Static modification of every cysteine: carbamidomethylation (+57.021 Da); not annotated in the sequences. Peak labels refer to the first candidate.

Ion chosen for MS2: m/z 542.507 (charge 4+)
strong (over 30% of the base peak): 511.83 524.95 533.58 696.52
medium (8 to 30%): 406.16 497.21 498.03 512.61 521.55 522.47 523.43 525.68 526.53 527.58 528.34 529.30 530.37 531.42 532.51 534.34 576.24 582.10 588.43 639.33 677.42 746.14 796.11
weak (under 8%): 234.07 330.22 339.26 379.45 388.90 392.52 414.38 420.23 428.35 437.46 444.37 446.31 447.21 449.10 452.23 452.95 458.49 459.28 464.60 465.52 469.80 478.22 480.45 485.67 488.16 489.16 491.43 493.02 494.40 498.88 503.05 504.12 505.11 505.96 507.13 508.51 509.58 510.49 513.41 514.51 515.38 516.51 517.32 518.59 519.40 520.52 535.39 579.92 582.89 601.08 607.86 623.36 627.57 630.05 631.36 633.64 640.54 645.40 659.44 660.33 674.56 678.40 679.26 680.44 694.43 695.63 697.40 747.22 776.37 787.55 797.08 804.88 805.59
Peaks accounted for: 696.52 b12++ | 531.42 b14+++ or y10-H2O++ | 677.42 y6 | 746.14 b13++ | 406.16 y4 | 576.24 y5 | 497.21 y9++ | 588.43 b10++ | 678.40 y6 isotope | 234.07 y2 | 776.37 y7
Putative peptide: KREENTSNESTDVTK(+42.01)GDSK
Estimated confidence: 98%
Also possible: none
Mods: acetylation on K15
Chemical formula: C85H143N27O39
Calculated monoisotopic mass: 2166.0036 Da
Share of listed intensity explained: 21%
Bonds covered: 6 of 18
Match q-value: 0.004
Protein match: Histone acetyltransferase p300 (EP300, Q09472)
Position in protein: 1528-1546
Protein's organism: Homo sapiens
Neutral mass: 2165.999 Da

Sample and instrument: For digestion, trypsin was used. These are CID spectra acquired on LTQ Orbitrap Elite. Fragments were measured at unit resolution, so match them within 0.5 m/z.